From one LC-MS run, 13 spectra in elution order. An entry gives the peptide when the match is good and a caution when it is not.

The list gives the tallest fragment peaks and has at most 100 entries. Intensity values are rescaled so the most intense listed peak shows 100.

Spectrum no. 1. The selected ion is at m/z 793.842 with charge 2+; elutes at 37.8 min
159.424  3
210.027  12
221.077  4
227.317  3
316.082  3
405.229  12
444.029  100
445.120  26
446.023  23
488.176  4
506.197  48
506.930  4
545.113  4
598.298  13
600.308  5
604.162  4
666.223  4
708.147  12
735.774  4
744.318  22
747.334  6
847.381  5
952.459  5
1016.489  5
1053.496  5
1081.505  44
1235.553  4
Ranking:
1. SRQPEPEQEPGMSD - 90%
Bond coverage: 5 of 13
Order not shown by the fragments: S1-E5, P6-Q8, P10-G11, S13-D14
Peak assignments: 506.197 y5, 1081.505 b9, 598.298 b5, 952.459 b8, 488.176 y5-H2O, 1235.553 b11, 221.077 y2

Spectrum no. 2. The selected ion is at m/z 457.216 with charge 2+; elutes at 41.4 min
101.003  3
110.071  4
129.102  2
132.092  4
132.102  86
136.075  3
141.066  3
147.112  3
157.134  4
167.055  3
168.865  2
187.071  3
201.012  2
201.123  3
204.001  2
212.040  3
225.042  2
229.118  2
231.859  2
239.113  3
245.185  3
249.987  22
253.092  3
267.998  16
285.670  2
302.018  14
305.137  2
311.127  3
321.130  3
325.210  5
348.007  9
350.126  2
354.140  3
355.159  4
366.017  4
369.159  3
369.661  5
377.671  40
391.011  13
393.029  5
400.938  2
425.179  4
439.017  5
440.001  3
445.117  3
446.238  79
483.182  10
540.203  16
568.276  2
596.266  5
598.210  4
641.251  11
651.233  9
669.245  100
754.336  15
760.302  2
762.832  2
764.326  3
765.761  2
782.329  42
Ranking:
1. ADTHDEIL - 95%
Bond coverage: 5 of 7
Order not shown by the fragments: A1-D2, T3-H4
Peak assignments: 669.245 b6, 132.102 y1, 782.329 b7, 540.203 b5, 754.336 a7, 641.251 a6, 483.182 THDE internal, 651.233 b6-H2O, 425.179 b4, 110.071 imm H, 764.326 b7-H2O, 239.113 TH internal, 187.071 b2, 354.140 DTH internal, 253.092 HD internal, 245.185 y2

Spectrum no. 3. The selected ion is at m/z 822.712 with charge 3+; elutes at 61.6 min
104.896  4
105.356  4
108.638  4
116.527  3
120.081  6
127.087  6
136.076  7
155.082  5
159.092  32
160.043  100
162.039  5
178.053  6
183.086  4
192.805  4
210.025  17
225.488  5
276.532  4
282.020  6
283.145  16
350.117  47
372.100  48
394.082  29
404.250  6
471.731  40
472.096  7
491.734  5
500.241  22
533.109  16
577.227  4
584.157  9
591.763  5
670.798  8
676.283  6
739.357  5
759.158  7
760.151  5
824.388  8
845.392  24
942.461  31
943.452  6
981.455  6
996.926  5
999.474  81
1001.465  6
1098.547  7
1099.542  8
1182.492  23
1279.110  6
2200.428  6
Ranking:
1. YFENGKDVNDWVGPPNDN[Deamidated]GVTK - 80%
2. YFENGKDVNDWVGPPN[Deamidated]DNGVTK - 10%
Localization is not certain.
Peak assignments under the best match: 999.474 y10, 471.731 y9^2+, 159.092 imm W, 942.461 y9, 845.392 y8, 1182.492 b10, 500.241 y10^2+, 283.145 a2, 1099.542 y11 13C, 136.076 imm Y, 1098.547 y11, 404.250 y4, 127.087 GP-CO internal, 676.283 b11-NH3^2+, 120.081 imm F, 981.455 y10-H2O, 591.763 b10^2+, 491.734 y10-NH3^2+, 155.082 GP internal

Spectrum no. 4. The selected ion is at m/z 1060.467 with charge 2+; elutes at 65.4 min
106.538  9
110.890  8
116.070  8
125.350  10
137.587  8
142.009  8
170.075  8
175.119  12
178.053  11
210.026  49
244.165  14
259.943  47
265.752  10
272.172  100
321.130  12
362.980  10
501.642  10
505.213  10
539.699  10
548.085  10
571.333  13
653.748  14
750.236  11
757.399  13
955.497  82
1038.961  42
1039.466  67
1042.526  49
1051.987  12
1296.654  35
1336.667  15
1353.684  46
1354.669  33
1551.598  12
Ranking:
1. C[Carbamidomethyl]SMDDSAGPR[Deamidated]SPTGEWLPR - 40%
Peak assignments: 272.172 y2, 955.497 y8, 1042.526 y9, 1353.684 y12, 1296.654 y11, 1336.667 y12-NH3, 571.333 y4, 757.399 y6, 175.119 y1, 539.699 b10^2+

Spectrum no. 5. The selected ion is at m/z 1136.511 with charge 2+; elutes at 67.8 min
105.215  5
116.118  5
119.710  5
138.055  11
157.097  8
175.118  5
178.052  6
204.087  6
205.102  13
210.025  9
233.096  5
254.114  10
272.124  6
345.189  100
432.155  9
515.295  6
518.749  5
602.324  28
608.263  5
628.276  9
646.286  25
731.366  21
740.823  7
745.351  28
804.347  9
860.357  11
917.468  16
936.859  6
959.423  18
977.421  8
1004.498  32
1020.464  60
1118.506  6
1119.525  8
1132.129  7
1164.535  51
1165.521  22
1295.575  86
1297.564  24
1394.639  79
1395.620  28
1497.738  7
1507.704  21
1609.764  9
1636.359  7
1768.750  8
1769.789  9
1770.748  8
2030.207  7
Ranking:
1. TMP[Oxidation]SAC[Carbamidomethyl]TLVMC[Carbamidomethyl]SSVESGLP[Oxidation]GR - 70%
Peak assignments: 345.189 y3, 1295.575 y12, 1394.639 y13, 1020.464 y19^2+, 1164.535 y11, 1004.498 y10, 602.324 y6, 745.351 y14-H2O^2+, 646.286 P[Oxidation]SAC[Carbamidomethyl]TL internal, 731.366 y7, 1507.704 y14, 959.423 b9-H2O, 917.468 y9, 205.102 a2, 860.357 b8-H2O, 254.114 P[Oxidation]SA-H2O internal, 432.155 P[Oxidation]SAC[Carbamidomethyl] internal, 515.295 y5, 272.124 P[Oxidation]SA internal, 233.096 b2, 175.118 y1

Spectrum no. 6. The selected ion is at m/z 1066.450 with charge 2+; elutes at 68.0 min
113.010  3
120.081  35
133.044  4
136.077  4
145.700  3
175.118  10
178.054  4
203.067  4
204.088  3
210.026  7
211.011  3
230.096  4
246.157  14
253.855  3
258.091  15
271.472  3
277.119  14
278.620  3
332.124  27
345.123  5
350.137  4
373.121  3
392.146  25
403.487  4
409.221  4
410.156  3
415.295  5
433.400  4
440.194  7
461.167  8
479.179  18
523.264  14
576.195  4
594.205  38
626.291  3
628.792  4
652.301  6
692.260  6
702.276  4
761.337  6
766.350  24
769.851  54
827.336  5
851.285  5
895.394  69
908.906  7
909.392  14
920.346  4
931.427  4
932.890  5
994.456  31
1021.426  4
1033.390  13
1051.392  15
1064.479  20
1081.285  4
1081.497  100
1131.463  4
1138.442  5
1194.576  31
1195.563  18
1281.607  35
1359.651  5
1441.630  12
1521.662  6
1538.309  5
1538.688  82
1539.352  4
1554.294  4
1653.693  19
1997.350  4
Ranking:
1. N[Deamidated]SFEDPC[Carbamidomethyl]SLSVENENYAR - 99%
Bond coverage: 16 of 17
Order not shown by the fragments: N1-S2
Peak assignments: 1081.497 y9, 1538.688 y13, 895.394 y7, 769.851 y13^2+, 594.205 b5, 120.081 imm F, 1281.607 y11, 1194.576 y10, 994.456 y8, 332.124 b3-H2O, 392.146 FED internal, 766.350 y6, 1064.479 y9-NH3, 1653.693 y14, 479.179 b4, 1051.392 b9, 258.091 PC[Carbamidomethyl] internal, 246.157 y2, 523.264 y4, 277.119 FE internal, 1033.390 b9-H2O, 1441.630 y12, 175.118 y1, 461.167 b4-H2O, 1521.662 y13-NH3, 761.337 y13-NH3^2+, 652.301 y5, 851.285 b7, 345.123 PC[Carbamidomethyl]S internal, 1138.442 b10, 230.096 PC[Carbamidomethyl]-CO internal, 576.195 b5-H2O, 203.067 b2, 409.221 y3, 136.077 imm Y, 133.044 imm C(cam), 350.137 b3, 373.121 DPC[Carbamidomethyl] internal

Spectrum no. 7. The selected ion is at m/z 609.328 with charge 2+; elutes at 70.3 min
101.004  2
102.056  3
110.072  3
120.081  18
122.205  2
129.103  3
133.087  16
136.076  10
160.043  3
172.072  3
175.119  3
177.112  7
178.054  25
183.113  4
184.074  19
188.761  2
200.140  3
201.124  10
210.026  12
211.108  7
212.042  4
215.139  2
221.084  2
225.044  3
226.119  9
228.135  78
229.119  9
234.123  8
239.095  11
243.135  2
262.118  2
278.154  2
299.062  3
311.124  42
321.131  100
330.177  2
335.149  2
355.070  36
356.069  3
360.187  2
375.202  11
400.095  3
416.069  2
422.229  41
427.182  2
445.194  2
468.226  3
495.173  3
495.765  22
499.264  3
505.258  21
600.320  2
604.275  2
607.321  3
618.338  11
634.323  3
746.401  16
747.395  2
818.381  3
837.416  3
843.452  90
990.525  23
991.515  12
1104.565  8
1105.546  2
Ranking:
1. INFPQLGLC[Carbamidomethyl]R - 99%
Bond coverage: 8 of 9
Order not shown by the fragments: G7-L8
Peak assignments: 843.452 y7, 228.135 b2, 422.229 y7^2+, 990.525 y8, 495.765 y8^2+, 505.258 y4, 120.081 imm F, 746.401 y6, 375.202 b3, 618.338 y5, 226.119 PQ internal, 1104.565 y9, 234.123 NF-CO internal, 211.108 b2-NH3, 175.119 y1, 200.140 a2, 335.149 y2, 600.320 b5, 262.118 NF internal

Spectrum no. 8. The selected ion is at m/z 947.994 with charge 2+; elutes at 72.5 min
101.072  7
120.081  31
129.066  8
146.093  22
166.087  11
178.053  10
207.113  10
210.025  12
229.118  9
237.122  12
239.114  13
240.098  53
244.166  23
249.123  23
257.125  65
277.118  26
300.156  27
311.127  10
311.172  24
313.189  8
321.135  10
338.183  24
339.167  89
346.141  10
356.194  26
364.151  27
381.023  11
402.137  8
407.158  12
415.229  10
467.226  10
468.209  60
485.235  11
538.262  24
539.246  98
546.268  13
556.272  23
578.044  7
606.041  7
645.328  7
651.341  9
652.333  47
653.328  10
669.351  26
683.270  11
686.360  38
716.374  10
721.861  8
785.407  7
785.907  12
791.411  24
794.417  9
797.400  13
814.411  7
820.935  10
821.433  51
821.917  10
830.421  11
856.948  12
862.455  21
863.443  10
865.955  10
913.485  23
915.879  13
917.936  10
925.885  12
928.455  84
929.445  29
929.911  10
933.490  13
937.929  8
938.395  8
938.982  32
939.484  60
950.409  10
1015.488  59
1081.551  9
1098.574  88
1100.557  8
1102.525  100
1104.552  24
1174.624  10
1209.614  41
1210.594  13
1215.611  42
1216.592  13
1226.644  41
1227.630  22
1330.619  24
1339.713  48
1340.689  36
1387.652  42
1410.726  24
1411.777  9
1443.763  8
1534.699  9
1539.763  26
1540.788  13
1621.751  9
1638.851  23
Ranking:
1. QQVEALQGQVQHLQAAF - 99%
Bond coverage: 12 of 16
Order not shown by the fragments: G8-Q9, H12-Q14
Peak assignments: 539.246 b5-NH3, 339.167 b3-NH3, 1098.574 y10, 257.125 b2, 939.484 precursor-NH3^2+, 468.209 b4-NH3, 240.098 b2-NH3, 821.433 b15-NH3^2+, 1339.713 y12, 652.333 b6-NH3, 1209.614 b11, 1226.644 y11, 686.360 y6, 938.982 precursor-H2O^2+, 120.081 imm F, 300.156 VEA internal, 356.194 b3, 669.351 b6, 1539.763 y14, 338.183 b3-H2O, 1410.726 y13, 538.262 b5-H2O, 556.272 b5, 1638.851 y15, 913.485 y8, 797.400 b7, 239.114 b2-H2O, 856.948 b16-NH3^2+, 785.907 b14-NH3^2+, 237.122 y2, 166.087 y1, 485.235 b4, 467.226 b4-H2O, 820.935 b15-H2O^2+, 229.118 VE internal, 651.341 b6-H2O, 1081.551 b10, 794.417 b14^2+, 721.861 b13-NH3^2+, 814.411 y7, 785.407 b14-H2O^2+, 101.072 a1

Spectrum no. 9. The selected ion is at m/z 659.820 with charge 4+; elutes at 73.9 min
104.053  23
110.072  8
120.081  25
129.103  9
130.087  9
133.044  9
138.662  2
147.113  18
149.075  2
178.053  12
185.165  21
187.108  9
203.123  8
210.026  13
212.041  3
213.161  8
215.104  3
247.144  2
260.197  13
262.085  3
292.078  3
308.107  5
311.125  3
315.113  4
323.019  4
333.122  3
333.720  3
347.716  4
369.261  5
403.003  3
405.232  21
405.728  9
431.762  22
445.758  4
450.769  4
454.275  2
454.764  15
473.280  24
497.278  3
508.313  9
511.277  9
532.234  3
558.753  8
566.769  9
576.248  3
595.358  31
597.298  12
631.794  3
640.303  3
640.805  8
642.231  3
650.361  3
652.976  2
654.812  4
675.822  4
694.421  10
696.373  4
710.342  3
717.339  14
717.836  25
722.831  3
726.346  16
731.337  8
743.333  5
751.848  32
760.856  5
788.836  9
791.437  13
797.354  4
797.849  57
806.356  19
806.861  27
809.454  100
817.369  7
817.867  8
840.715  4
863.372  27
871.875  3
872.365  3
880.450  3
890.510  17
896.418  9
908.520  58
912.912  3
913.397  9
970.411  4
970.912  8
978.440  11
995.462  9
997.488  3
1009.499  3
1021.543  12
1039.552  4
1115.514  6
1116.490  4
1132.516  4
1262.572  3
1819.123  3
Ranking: no confident match

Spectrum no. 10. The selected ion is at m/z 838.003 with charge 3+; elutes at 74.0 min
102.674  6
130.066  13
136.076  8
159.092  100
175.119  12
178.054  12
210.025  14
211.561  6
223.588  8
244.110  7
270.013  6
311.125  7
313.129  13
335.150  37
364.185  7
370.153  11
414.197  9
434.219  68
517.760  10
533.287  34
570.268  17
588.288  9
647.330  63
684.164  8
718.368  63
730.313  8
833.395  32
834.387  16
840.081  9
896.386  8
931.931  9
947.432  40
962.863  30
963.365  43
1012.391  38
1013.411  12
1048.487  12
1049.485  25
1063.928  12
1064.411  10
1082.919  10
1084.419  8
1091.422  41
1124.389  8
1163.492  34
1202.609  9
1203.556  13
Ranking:
1. GSWGTVC[Carbamidomethyl]DDYWDTNDANVVC[Carbamidomethyl]R and a sodium ion in place of a proton (+21.982 Da), position not fixed by the fragments - 90%
Peak assignments: 159.092 imm W, 434.219 y3, 647.330 y5, 718.368 y6, 963.365 y15^2+ 13C, 1091.422 y18^2+, 947.432 y8, 1012.391 y16^2+, 335.150 y2, 533.287 y4, 833.395 y7, 962.863 y15^2+, 570.268 b6-H2O, 313.129 b3-H2O, 1048.487 y9, 175.119 y1, 370.153 b4-H2O, 1082.919 y18-NH3^2+, 136.076 imm Y, 244.110 WG internal

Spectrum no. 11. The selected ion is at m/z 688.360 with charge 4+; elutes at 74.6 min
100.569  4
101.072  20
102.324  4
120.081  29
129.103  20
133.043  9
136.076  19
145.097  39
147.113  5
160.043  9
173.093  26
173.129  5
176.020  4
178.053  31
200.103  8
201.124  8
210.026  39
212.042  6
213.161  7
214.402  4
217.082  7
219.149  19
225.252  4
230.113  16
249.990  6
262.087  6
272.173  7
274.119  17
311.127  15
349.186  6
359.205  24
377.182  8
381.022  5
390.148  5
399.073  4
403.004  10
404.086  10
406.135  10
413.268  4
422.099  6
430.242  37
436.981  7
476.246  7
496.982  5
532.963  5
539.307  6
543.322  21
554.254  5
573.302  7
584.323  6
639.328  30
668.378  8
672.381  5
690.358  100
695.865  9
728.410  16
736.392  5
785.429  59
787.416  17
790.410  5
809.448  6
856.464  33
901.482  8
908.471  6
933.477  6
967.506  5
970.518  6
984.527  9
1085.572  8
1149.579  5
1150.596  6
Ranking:
1. TAGFVKPFTEAQLLC[Carbamidomethyl]TQAGGQLASPR selected as M+2 - 99%
Bond coverage: 16 of 25
Order not shown by the fragments: T1-A2, K6-A11, L14-C15, G20-Q21, P25-R26
Peak assignments: 785.429 y8, 145.097 a2, 430.242 y4, 856.464 y9, 639.328 b12^2+, 120.081 imm F, 173.093 b2, 359.205 y3, 543.322 y5, 101.072 imm Q, 728.410 y7, 230.113 b3, 984.527 y10, 133.043 imm C(cam), 695.865 b13^2+, 1085.572 y11, 377.182 b4, 200.103 AQ internal, 272.173 y2, 476.246 b5, 262.087 C[Carbamidomethyl]T internal, 349.186 a4, 736.392 y14^2+, 1149.579 b11, 390.148 C[Carbamidomethyl]TQ internal, 967.506 y10-NH3

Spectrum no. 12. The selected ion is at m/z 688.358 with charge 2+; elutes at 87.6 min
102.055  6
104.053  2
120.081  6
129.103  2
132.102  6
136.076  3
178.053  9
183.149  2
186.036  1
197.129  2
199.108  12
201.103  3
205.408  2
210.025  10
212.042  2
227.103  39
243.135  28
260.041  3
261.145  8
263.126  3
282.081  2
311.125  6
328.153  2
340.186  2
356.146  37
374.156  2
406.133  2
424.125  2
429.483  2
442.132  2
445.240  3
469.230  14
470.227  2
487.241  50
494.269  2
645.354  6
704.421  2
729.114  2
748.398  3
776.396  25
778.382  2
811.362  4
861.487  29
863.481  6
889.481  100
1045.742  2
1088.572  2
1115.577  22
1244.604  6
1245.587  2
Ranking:
1. IRFPMMLPEEL - 99%
Bond coverage: 5 of 10
Order not shown by the fragments: I1-M5, P8-E9
Peak assignments: 889.481 b7, 487.241 y4, 227.103 PE internal, 356.146 PEE internal, 861.487 a7, 243.135 y2-H2O, 776.396 b6, 1115.577 b9, 469.230 y4-H2O, 199.108 PE-CO internal, 261.145 y2, 120.081 imm F, 132.102 y1, 102.055 imm E, 645.354 b5, 748.398 a6, 445.240 b7^2+, 340.186 LPE internal, 104.053 imm M

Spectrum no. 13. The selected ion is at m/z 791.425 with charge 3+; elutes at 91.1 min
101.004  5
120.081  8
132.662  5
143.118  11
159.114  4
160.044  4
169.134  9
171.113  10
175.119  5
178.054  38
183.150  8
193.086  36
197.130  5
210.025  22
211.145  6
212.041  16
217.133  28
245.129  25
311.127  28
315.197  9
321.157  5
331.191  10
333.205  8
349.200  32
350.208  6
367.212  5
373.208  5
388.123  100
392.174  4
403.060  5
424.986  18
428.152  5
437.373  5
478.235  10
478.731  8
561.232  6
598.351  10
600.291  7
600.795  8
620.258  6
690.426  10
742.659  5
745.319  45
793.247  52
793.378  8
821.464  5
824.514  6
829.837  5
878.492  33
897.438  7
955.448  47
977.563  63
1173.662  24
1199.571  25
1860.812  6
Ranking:
1. AVVHGILMGVPVPFPIPEPDGCK - 90%
Bond coverage: 8 of 22
Order not shown by the fragments: A1-V2, V3-L7, P11-V12, P13-F14, P15-I16, P17-K23
Peak assignments: 977.563 b10, 955.448 y9, 745.319 y7, 878.492 b9, 1199.571 y11, 1173.662 b12, 143.118 a2, 690.426 b7, 171.113 b2, 478.235 y9^2+, 120.081 imm F, 600.795 y11^2+ 13C, 600.291 y11^2+, 821.464 b8

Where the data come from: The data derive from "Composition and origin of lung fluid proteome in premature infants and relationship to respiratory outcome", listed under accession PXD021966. Sample organism: Homo sapiens. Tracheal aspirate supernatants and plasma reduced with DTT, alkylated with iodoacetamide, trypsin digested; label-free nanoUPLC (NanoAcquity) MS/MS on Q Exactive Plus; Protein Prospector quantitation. Experimental condition: material: tracheal aspirate; clinical group: intubated premature infant with lung injury. Protease for the digest: trypsin. Fragmentation used: HCD.